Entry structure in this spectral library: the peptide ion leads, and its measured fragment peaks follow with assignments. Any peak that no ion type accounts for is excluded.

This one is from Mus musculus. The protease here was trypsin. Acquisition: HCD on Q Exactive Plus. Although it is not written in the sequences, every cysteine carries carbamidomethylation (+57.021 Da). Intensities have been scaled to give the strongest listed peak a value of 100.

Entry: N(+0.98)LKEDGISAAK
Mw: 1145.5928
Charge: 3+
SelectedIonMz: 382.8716
ions:
- mz: 84.045
  i: 4
  annotation: "E-H2O immonium"
- mz: 84.081
  i: 28
  annotation: "K-NH3 immonium"
- mz: 86.097
  i: 100
  annotation: "L/I immonium"
- mz: 88.040
  i: 3
  annotation: "a1"
- mz: 129.102
  i: 39
  annotation: "y1-H2O"
- mz: 130.087
  i: 13
  annotation: "y1-NH3"
- mz: 131.082
  i: 8
  annotation: "int SA-CO"
- mz: 147.113
  i: 28
  annotation: "y1"
- mz: 159.076
  i: 12
  annotation: "int SA"
- mz: 200.139
  i: 5
  annotation: "y2-H2O"
- mz: 201.123
  i: 19
  annotation: "a2"
- mz: 218.150
  i: 25
  annotation: "y2"
- mz: 230.113
  i: 2
  annotation: "int SAA"
- mz: 240.134
  i: 2
  annotation: "int KE-H2O"
- mz: 258.145
  i: 2
  annotation: "int KE"
- mz: 289.186
  i: 12
  annotation: "y3"
- mz: 376.219
  i: 48
  annotation: "y4"
- mz: 430.193
  i: 9
  annotation: "int KEDG"
- mz: 486.256
  i: 5
  annotation: "b4"
- mz: 601.281
  i: 2
  annotation: "b5"
- mz: 640.290
  i: 3
  annotation: "b6-H2O"
- mz: 658.303
  i: 17
  annotation: "b6"
Chance of being right: 98%

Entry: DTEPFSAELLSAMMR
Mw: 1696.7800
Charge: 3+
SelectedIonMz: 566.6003
ions:
- mz: 120.081
  i: 28
  annotation: "F immonium"
- mz: 158.094
  i: 6
  annotation: "y1-NH3"
- mz: 175.120
  i: 33
  annotation: "y1"
- mz: 199.071
  i: 12
  annotation: "b2-H2O"
- mz: 201.088
  i: 7
  annotation: "int AE"
- mz: 217.134
  i: 12
  annotation: "int PF-CO"
- mz: 245.129
  i: 6
  annotation: "int PF"
- mz: 306.159
  i: 12
  annotation: "y2"
- mz: 328.116
  i: 7
  annotation: "b3-H2O"
- mz: 437.200
  i: 28
  annotation: "y3"
- mz: 508.239
  i: 28
  annotation: "y4"
- mz: 595.269
  i: 100
  annotation: "y5"
- mz: 708.355
  i: 38
  annotation: "y6"
- mz: 877.369
  i: 7
  annotation: "b8"
Chance of being right: 99%

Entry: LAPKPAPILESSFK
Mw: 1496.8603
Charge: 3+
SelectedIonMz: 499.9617
ions:
- mz: 120.081
  i: 55
  annotation: "F immonium"
- mz: 129.102
  i: 100
  annotation: "y1-H2O"
- mz: 130.086
  i: 12
  annotation: "y1-NH3"
- mz: 147.113
  i: 22
  annotation: "y1"
- mz: 157.133
  i: 67
  annotation: "a2"
- mz: 185.128
  i: 34
  annotation: "b2"
- mz: 197.128
  i: 4
  annotation: "b4-NH3^2"
- mz: 294.180
  i: 10
  annotation: "y2"
- mz: 338.211
  i: 5
  annotation: "b7^2"
- mz: 381.213
  i: 4
  annotation: "y3"
- mz: 394.245
  i: 11
  annotation: "int APKP"
- mz: 468.247
  i: 23
  annotation: "y4"
- mz: 491.297
  i: 22
  annotation: "int PKPAP"
- mz: 507.328
  i: 5
  annotation: "b5"
- mz: 578.364
  i: 18
  annotation: "b6"
- mz: 579.276
  i: 12
  annotation: "y5-H2O"
- mz: 597.289
  i: 30
  annotation: "y5"
- mz: 604.379
  i: 13
  annotation: "int PKPAPI"
- mz: 710.368
  i: 41
  annotation: "y6"
- mz: 770.487
  i: 13
  annotation: "b8-H2O"
- mz: 788.497
  i: 10
  annotation: "b8"
- mz: 920.504
  i: 17
  annotation: "y8"
- mz: 1088.594
  i: 31
  annotation: "y10"
Chance of being right: 99%